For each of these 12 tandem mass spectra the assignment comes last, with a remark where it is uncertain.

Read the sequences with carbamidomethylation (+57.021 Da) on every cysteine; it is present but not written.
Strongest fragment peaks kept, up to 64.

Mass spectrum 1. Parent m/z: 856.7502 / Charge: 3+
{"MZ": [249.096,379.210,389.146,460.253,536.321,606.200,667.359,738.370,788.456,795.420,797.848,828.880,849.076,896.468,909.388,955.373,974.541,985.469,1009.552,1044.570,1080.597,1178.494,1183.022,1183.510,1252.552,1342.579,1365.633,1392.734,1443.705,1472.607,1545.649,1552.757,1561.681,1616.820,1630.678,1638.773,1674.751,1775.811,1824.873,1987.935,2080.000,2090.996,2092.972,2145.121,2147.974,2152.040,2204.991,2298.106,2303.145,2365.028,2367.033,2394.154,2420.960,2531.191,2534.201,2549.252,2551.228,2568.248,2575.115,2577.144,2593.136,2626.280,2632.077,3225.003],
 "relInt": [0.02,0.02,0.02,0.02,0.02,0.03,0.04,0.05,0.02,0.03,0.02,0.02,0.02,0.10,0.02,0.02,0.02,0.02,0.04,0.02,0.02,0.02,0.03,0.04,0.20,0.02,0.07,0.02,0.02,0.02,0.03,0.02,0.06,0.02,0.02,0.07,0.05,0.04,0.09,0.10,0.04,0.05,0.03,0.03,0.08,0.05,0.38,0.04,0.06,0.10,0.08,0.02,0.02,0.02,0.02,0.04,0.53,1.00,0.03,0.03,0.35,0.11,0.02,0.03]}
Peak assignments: none made
Possible sequences: no reliable match

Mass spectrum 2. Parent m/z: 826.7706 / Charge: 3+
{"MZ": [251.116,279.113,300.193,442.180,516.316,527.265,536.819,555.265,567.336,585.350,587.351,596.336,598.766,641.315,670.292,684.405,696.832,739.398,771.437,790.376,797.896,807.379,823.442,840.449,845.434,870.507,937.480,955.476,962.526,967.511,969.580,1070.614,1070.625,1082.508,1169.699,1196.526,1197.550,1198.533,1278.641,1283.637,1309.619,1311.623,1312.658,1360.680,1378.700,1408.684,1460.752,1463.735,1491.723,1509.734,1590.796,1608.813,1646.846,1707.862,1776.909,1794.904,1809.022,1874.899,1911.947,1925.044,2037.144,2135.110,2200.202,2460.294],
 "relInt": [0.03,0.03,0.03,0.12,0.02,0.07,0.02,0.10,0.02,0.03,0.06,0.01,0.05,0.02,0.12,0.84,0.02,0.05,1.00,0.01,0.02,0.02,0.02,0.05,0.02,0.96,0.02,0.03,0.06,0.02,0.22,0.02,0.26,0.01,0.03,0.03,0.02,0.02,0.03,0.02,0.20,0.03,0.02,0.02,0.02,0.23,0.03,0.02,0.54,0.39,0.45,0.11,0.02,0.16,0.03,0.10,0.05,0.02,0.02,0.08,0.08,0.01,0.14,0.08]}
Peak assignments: {"516.316": "y4", "587.351": "y5", "684.405": "y6", "771.437": "y7", "870.507": "y8", "969.580": "y9", "1070.625": "y10", "1169.699": "y11", "585.350": "y11²⁺", "1809.022": "y17", "962.526": "y18²⁺", "2037.144": "y19", "2200.202": "y20", "442.180": "b3", "555.265": "b4", "670.292": "b5", "1196.526": "b10", "598.766": "b10²⁺", "1309.619": "b11", "1408.684": "b12", "1509.734": "b13", "1608.813": "b14", "1707.862": "b15", "1794.904": "b16", "1491.723": "b13-H2O", "1590.796": "b14-H2O", "845.434": "b15-H2O²⁺", "1776.909": "b16-H2O", "937.480": "b17-H2O²⁺", "300.193": "int VTV"}
Possible sequences:
#1 MFYIDPEKGDIVTVVSPALLDR: 99%
Error: +1.0 ppm
Intensity explained: 87%
Bond coverage: 13 of 21
Order not fixed by the main ion series: M1-F2, P6-D10, L19-R22

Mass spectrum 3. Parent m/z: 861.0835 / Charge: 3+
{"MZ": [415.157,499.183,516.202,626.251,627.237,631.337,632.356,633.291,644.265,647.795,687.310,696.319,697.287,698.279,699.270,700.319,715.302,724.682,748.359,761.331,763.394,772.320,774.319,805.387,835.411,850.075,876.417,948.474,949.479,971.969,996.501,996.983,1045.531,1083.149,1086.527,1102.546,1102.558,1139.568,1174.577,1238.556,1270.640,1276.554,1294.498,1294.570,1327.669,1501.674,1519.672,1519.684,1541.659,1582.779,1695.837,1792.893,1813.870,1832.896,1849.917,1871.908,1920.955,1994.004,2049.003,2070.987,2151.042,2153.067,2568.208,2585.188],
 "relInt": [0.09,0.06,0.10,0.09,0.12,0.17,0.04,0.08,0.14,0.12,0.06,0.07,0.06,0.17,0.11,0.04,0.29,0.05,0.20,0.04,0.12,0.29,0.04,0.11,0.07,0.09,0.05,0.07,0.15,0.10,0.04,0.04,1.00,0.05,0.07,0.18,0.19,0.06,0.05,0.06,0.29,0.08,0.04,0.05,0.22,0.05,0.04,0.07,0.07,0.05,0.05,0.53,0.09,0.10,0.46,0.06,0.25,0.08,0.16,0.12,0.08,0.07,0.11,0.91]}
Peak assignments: {"805.387": "y14²⁺", "2151.042": "y19"}
Possible sequences:
#1 SN(deam)DIGGLWKFSDHAEEGRASIYK: 50%

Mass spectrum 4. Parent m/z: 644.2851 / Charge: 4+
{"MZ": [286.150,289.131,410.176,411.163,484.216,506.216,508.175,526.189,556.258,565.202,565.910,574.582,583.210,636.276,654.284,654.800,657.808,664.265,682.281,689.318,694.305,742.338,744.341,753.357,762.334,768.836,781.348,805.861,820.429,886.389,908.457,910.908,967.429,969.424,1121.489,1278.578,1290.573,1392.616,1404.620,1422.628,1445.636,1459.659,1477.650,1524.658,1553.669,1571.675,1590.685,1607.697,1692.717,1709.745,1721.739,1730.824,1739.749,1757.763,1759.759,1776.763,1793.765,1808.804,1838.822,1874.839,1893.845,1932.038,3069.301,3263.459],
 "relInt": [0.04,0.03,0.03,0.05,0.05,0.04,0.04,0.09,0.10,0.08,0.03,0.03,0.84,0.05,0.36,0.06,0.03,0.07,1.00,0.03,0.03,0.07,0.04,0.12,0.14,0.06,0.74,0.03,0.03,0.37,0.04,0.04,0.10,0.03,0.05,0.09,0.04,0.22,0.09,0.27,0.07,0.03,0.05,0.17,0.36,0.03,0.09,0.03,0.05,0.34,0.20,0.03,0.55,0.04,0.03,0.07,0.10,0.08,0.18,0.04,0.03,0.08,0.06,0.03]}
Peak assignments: {"556.258": "y4", "742.338": "y5", "886.389": "y7", "1607.697": "y11", "1793.765": "y12", "411.163": "b4", "526.189": "b5", "583.210": "b6", "682.281": "b7", "781.348": "b8", "967.429": "b9", "484.216": "b9²⁺", "289.131": "y2-NH3", "1590.685": "y11-NH3", "1776.763": "y12-NH3", "1874.839": "y13-H2O", "508.175": "b5-H2O", "565.202": "b6-H2O", "664.265": "b7-H2O", "654.284": "a7", "753.357": "a8"}
Possible sequences:
#1 HGTDDGVVWMNWK(hex)GSWYSMR: 30%

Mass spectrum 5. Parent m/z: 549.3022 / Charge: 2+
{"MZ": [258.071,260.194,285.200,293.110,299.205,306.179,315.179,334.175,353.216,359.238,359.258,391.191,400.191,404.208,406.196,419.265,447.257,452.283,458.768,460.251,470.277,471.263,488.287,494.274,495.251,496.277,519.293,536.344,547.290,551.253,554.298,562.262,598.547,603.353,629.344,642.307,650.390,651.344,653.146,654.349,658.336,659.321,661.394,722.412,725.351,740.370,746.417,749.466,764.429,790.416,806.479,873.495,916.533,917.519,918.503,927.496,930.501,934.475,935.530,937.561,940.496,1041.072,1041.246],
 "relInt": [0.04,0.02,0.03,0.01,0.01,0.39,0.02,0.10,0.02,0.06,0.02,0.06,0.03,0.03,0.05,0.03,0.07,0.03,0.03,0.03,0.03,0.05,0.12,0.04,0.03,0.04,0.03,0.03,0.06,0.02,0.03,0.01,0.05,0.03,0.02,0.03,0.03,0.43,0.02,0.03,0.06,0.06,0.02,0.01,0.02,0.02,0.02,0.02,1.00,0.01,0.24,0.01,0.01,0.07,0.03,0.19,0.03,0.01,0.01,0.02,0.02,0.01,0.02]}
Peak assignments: {"260.194": "y2", "536.344": "y4", "650.390": "y5", "749.466": "y6", "806.479": "y7", "562.262": "b5", "917.519": "y8-NH3", "934.475": "b8-NH3"}
Possible sequences:
#1 YQGVNLYIK: 30%

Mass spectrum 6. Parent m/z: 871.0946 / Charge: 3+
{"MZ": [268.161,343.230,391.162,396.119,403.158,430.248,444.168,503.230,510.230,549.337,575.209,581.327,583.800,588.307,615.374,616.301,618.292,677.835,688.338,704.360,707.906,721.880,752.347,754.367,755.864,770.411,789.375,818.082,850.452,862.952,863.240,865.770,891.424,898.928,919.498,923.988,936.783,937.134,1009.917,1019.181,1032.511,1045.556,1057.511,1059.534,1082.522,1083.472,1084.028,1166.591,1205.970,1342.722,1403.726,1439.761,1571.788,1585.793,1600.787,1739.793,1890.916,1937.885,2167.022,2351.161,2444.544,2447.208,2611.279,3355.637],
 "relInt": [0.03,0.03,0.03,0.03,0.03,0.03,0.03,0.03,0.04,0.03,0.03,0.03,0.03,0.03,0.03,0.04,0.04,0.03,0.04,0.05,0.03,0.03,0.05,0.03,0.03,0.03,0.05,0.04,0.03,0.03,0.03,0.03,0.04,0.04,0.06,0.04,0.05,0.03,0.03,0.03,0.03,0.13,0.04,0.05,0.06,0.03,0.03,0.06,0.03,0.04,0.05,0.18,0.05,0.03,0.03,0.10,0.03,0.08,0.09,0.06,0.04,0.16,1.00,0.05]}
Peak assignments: {"704.360": "y6", "677.835": "y11²⁺", "1937.885": "y16", "2167.022": "y18", "1084.028": "y18²⁺", "2351.161": "y20", "754.367": "b13²⁺", "1890.916": "b16-NH3", "2611.279": "parent"}
Possible sequences:
#1 YPALTKPENQDIDWTLLEGETR, carrying a sodium ion in place of a proton (+21.982 Da) at an undetermined site: 35%

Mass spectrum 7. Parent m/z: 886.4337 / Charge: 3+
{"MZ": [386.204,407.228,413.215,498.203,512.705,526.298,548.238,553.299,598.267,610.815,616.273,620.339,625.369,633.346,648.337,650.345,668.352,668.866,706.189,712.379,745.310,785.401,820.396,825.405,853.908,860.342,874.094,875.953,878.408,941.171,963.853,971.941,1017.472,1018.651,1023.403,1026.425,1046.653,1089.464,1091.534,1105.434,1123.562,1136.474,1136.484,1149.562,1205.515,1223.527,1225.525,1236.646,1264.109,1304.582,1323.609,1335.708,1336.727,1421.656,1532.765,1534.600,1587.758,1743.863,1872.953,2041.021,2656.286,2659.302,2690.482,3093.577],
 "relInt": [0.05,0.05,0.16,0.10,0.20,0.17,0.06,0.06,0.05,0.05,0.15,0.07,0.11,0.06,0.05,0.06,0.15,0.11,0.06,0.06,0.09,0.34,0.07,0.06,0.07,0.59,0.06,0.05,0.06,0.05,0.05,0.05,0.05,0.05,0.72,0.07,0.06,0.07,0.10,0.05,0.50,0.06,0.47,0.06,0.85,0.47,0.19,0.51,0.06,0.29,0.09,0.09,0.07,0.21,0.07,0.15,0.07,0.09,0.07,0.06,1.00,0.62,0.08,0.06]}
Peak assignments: {"413.215": "y3", "526.298": "y4", "625.369": "y5", "785.401": "y6", "1123.562": "y9", "1236.646": "y10", "1335.708": "y11", "668.352": "y11²⁺", "616.273": "b5", "745.310": "b6", "860.342": "b7", "1023.403": "b8", "1136.484": "b9", "1223.527": "b10", "1421.656": "b12", "598.267": "b5-H2O", "1205.515": "b10-H2O", "1304.582": "b11-H2O"}
Possible sequences:
#1 RMPCAEDYLSVVLN(-nh3)QLCVLHEK: 55%
#2 RMPCAEDYLSVVLNQ(-nh3)LCVLHEK: 20%
Too few site-determining ions to place the modification firmly.

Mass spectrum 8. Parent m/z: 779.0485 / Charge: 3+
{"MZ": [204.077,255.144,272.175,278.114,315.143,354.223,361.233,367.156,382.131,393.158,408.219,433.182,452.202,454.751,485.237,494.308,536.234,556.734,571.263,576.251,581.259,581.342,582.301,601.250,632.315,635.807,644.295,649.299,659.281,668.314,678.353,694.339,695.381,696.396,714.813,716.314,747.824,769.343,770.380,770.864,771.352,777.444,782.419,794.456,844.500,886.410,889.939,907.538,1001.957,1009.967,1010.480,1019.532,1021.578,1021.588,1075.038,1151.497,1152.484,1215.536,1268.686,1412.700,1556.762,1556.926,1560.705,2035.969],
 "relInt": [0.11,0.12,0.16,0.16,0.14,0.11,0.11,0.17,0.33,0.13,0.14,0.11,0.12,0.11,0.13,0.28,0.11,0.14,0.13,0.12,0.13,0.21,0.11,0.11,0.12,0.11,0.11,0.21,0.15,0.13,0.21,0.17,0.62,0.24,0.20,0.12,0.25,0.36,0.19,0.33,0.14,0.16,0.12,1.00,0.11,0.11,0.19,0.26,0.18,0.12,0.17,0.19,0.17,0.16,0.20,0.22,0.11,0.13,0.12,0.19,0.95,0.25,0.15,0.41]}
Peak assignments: {"494.308": "y4", "581.342": "y5", "695.381": "y6", "794.456": "y7", "907.538": "y8", "1021.578": "y9", "889.939": "y15²⁺", "2035.969": "y17", "1075.038": "y18²⁺", "694.339": "b5", "1151.497": "b9", "576.251": "b9²⁺", "714.813": "b11²⁺", "771.352": "b12²⁺", "678.353": "y6-NH3", "1009.967": "y17-NH3²⁺", "452.202": "b7-NH3²⁺", "272.175": "a2"}
Possible sequences:
#1 WIQEHPECAYNLVNSPHLK: 99%
Error: +0.9 ppm
Intensity explained: 37%
Bond coverage: 11 of 18
Order not fixed by the main ion series: Q3-E4, P6-A9, P16-K19

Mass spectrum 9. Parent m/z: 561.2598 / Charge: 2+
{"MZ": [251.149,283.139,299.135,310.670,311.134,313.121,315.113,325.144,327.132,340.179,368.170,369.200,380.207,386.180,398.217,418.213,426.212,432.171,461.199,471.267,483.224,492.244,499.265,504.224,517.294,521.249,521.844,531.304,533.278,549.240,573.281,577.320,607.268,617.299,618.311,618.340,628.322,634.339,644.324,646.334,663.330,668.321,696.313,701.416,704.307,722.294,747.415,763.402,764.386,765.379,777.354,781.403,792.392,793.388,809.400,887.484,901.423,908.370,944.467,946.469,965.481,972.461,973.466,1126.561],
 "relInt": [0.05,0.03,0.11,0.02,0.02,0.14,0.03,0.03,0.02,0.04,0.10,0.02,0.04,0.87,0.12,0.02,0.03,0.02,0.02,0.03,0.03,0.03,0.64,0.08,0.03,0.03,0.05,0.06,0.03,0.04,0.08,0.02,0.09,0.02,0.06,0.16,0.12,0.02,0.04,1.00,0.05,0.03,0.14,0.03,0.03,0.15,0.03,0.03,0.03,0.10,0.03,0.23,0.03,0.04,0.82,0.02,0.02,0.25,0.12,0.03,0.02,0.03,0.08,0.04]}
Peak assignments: {"313.121": "y2", "386.180": "b3", "499.265": "b4", "646.334": "b5", "809.400": "b6", "972.461": "b7", "368.170": "b3-H2O", "628.322": "b5-H2O", "471.267": "a4", "618.340": "a5", "781.403": "a6", "944.467": "a7", "251.149": "int HI", "327.132": "int YY", "398.217": "int FHI"}
Possible sequences:
#1 TFHIFYYM: 98%
Error: -0.1 ppm
Intensity explained: 66%
Bond coverage: 5 of 7
Order not fixed by the main ion series: T1-H3

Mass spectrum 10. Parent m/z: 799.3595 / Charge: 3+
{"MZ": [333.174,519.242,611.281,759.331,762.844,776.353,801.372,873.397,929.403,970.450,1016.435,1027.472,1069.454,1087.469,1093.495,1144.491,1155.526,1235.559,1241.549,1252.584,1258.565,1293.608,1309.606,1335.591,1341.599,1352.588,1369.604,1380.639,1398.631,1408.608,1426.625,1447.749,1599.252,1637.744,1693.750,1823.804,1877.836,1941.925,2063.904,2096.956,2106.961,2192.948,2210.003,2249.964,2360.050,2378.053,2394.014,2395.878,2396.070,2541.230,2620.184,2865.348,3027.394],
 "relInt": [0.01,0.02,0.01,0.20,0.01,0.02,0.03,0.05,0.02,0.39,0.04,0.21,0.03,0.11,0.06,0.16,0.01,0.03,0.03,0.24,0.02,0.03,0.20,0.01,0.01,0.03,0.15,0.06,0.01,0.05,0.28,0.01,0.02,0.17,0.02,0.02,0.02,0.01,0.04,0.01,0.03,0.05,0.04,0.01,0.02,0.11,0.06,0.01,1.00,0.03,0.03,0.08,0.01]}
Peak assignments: {"333.174": "y3", "519.242": "y5", "873.397": "y9", "970.450": "y10", "1027.472": "y11", "1155.526": "y12", "1252.584": "y13", "1309.606": "y14", "1380.639": "y15", "1637.744": "y18", "1823.804": "y20", "2210.003": "y24", "759.331": "b8", "929.403": "b10", "1016.435": "b11", "1087.469": "b12", "1144.491": "b13", "1241.549": "b14", "1369.604": "b15", "1426.625": "b16", "1693.750": "b19", "1877.836": "b21", "2063.904": "b23", "2192.948": "b24", "2249.964": "b25", "1235.559": "y13-NH3", "1069.454": "b12-H2O", "1352.588": "b15-NH3", "1408.608": "b16-H2O", "1398.631": "a16", "2396.070": "parent"}
Possible sequences:
#1 GESGNKGEP(ox)GSAGPQGPP(ox)GPSGEEGK: 60%
#2 GESGNKGEP(ox)GSAGPQGPPGP(ox)SGEEGK: 10%
Too few site-determining ions to place the modification firmly.

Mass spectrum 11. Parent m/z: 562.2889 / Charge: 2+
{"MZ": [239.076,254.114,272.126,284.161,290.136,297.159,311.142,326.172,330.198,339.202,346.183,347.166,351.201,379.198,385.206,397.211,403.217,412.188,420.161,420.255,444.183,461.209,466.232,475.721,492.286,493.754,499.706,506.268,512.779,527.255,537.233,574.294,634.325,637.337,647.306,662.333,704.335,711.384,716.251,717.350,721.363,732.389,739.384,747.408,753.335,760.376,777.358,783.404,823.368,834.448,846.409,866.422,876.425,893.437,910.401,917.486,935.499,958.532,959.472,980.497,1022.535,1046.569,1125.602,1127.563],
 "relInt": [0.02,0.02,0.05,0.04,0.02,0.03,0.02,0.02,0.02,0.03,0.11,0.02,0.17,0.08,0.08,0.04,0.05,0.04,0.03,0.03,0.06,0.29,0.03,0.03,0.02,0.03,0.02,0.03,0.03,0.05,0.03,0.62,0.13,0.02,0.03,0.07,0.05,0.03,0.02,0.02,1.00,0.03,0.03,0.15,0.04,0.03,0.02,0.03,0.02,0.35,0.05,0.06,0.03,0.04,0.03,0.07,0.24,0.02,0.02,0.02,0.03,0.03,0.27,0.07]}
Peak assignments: {"346.183": "y3", "461.209": "y4", "574.294": "y5", "721.363": "y6", "834.448": "y7", "935.499": "y8", "1022.535": "y9", "290.136": "b3", "403.217": "b4", "444.183": "y4-NH3", "704.335": "y6-NH3", "917.486": "y8-H2O", "272.126": "b3-H2O", "385.206": "b4-H2O", "760.376": "b7-H2O"}
Possible sequences:
#1 TSTIFLN(deam)GNR: 90%
#2 TSTIFLNGN(deam)R: 10%
Too few site-determining ions to place the modification firmly.
Error: -3.3 ppm
Intensity explained: 58%
Bond coverage: 7 of 9
Order not fixed by the main ion series: G8-R10

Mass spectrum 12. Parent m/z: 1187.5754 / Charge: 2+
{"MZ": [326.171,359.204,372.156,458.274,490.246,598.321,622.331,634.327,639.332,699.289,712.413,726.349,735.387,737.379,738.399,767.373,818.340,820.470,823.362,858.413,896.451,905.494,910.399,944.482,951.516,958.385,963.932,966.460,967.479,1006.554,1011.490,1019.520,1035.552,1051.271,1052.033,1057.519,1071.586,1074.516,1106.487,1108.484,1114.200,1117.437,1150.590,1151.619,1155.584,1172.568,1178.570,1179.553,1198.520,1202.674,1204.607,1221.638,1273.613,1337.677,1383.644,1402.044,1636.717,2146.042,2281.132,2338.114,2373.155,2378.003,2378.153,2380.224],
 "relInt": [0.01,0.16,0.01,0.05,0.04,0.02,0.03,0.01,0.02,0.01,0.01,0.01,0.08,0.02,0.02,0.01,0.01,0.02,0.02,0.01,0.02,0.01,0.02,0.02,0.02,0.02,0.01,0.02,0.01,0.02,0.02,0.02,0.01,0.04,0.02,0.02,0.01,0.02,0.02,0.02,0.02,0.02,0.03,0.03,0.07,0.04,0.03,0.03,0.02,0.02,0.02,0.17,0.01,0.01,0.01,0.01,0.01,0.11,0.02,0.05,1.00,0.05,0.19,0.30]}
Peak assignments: {"359.204": "y3", "458.274": "y4", "735.387": "y6", "1221.638": "y11", "2146.042": "y20", "326.171": "b3", "639.332": "b6", "738.399": "b7", "967.479": "b9", "1204.607": "y11-NH3", "966.460": "y18-H2O²⁺", "1178.570": "parent-H2O²⁺"}
Possible sequences:
#1 VEPVDVVDNADGTQTVNYVPSR: 90%
Error: -3.6 ppm
Intensity explained: 22%
Bond coverage: 9 of 21
Order not fixed by the main ion series: V1-E2, V4-V6, D8-N9, A10-D11, G12-V16, N17-Y18, P20-R22

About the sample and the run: Organism of origin: Homo sapiens. Protein cleavage by trypsin. Note that the instrument was timsTOF Pro. Note that fragments of known charge are reported as if singly charged.